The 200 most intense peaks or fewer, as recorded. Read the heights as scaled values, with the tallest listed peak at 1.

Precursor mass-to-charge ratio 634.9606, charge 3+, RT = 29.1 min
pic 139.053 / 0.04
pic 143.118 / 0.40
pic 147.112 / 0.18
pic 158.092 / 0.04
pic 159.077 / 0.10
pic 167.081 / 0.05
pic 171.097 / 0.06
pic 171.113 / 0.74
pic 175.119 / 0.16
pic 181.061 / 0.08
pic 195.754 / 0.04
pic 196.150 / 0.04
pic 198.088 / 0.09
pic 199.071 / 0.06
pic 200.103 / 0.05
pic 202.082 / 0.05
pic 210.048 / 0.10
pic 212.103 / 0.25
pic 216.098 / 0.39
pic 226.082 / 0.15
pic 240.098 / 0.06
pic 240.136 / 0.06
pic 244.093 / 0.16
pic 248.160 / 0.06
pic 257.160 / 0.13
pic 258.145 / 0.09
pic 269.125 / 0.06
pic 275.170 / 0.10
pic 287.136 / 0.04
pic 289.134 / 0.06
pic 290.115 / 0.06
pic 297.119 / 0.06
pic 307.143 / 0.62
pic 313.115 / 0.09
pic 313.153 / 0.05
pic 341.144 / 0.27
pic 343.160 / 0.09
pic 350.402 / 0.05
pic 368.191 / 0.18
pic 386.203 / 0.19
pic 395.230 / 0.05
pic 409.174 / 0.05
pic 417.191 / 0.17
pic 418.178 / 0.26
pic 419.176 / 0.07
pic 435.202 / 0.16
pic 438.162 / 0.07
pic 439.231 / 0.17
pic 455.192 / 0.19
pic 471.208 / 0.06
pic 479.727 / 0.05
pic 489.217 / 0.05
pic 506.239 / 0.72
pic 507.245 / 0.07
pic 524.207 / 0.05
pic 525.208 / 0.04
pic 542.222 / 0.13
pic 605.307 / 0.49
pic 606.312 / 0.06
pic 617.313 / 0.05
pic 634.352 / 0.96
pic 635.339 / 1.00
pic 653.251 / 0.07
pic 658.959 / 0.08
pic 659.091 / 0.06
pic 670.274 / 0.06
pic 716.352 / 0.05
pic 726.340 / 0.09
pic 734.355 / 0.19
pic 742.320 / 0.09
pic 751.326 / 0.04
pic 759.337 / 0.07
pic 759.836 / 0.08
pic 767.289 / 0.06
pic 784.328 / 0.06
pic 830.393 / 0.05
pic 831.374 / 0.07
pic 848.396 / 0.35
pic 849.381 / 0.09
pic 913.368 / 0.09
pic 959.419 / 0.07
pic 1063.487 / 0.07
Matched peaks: 171.113 b2; 506.239 y4; 307.143 y2; 605.307 y5; 143.118 a2; 216.098 internal SQ; 848.396 y7; 341.144 internal PNE; 418.178 y3-NH3; 212.103 internal PN; 386.203 b4; 734.355 y6; 147.112 y1; 368.191 b4-H2O; 417.191 y3-H2O; 435.202 y3; 244.093 internal NE; 226.082 internal NE-H2O; 542.222 internal PNENS; 159.077 internal AS; 343.160 internal NEV; 198.088 internal SQ-H2O; 726.340 b7; 258.145 b3; 759.836 y13(2+)+i; 1063.487 y9; 507.245 y4+i; 959.419 y8-NH3; 831.374 y7-NH3; 759.337 y13(2+); 606.312 y5+i; 240.136 b3-H2O; 290.115 y2-NH3; 269.125 internal ASQ-H2O; 289.134 y2-H2O; 670.274 internal PNENSQ; 313.153 internal SQP; 202.082 internal NS; 489.217 y4-NH3; 479.727 y8-H2O(2+); 200.103 internal AQ; 287.136 internal ASQ
Possible identities:
1. VASQPNENSQNEVAQC(+57.02)K [near certain]
PTMs: carbamidomethylation on C16
Formula: C75H123N25O31S
Monoisotopic mass: 1901.8538 Da
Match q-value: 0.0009
Measured neutral mass: 1901.860 Da
Order taken from the database: V1-A2, P5-E7, S9-Q10

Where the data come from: Species in the dataset: Caenorhabditis elegans and Homo sapiens. Cleavage enzyme: trypsin. These are HCD spectra acquired on Q Exactive HF.